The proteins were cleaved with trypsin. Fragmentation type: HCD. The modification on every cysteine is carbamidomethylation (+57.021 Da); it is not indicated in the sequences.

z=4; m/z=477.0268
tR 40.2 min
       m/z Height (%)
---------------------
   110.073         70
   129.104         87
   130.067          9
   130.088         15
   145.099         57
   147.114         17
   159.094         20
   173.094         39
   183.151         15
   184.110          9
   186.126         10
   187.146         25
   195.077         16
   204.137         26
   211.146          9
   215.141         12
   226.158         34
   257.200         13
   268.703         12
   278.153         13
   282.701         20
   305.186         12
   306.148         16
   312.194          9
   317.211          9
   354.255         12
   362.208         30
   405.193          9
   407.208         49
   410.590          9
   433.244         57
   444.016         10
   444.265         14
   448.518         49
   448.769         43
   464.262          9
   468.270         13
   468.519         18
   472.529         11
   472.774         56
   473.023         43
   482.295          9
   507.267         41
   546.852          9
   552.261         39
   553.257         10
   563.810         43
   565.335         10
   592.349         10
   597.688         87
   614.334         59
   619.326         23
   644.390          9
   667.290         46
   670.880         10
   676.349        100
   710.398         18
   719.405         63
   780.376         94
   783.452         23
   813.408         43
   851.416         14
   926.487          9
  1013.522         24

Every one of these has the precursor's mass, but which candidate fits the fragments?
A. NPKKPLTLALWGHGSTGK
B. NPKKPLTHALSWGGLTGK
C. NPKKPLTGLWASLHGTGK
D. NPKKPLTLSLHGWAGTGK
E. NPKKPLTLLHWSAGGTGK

Answer: D
Matched b and y ions per candidate: 13 for A, 10 for B, 11 for C, 20 for D and 13 for E.

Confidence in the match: almost certain
Fragment matches: y(1) +K = 147.114, y(2) +G = 204.137, y(3) +T = 305.186, y(4) +G = 362.208, y(5) +A = 433.244, y(6) +W = 619.326, y(7) +G = 676.349, y(8) +H = 813.408, y(8)(2+) = 407.208, y(9) +L = 926.487, y(10) +S = 1013.522, y(10)(2+) = 507.267, y(11)(2+) +L = 563.810, y(12)(2+) +T = 614.334, y(13)(2+) +L = 670.880, y(14)(2+) +P = 719.405, y(15)(2+) +K = 783.452, y(16)(3+) +K = 565.335, y(17)(3+) +P = 597.688, y(17)(4+) = 448.518, b(10)(2+) = 546.852, b(11)(3+) +H = 410.590, y(1)-H2O = 129.104, y(1)-NH3 = 130.088, y(2)-H2O = 186.126, y(4)-NH3(2+) = 173.094, y(14)-H2O(2+) = 710.398, b(2)-NH3 = 195.077, a(2) = 184.110, parent-H2O(4+) = 472.529, parent-NH3(4+) = 472.774, int PL-CO = 183.151, int LT-CO = 187.146, int PL = 211.146, int LT = 215.141, int PK = 226.158, int KK = 257.200, int PLT = 312.194, int PKK = 354.255, imm H = 110.073, imm W = 159.094, y(17)(4+) M+1 = 448.769, parent-NH3(4+) M+1 = 473.023